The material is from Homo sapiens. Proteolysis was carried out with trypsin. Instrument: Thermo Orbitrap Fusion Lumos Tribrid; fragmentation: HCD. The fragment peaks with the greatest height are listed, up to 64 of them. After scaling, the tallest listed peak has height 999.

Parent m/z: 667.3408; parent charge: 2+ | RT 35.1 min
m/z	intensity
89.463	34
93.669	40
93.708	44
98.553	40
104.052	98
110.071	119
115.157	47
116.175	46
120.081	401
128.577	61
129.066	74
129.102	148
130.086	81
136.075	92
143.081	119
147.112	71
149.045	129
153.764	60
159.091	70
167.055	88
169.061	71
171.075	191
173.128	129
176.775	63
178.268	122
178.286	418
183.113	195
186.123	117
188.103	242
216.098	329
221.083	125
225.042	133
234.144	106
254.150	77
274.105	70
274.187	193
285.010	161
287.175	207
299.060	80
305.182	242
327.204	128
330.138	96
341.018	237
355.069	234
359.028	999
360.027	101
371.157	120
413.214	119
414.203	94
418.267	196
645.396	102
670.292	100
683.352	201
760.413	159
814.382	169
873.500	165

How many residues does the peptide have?
It has 13 residues.

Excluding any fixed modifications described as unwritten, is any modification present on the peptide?
No, there is none to report.

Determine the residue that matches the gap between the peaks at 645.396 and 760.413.
Spacing 115.017 -> aspartate (D), residue mass 115.027.

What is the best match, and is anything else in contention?
NTGGMLDNILASK (confident, 99%)

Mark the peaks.
216.098 (b2), 188.103 (a2), 305.182 (y3), 287.175 (y3-18), 418.267 (y4), 873.500 (y8), 760.413 (y7), 129.102 (y1-18), 234.144 (y2), 645.396 (y6), 104.052 (immonium M), 330.138 (b4), 130.086 (y1-17), 147.112 (y1)

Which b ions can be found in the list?
b2 and b4.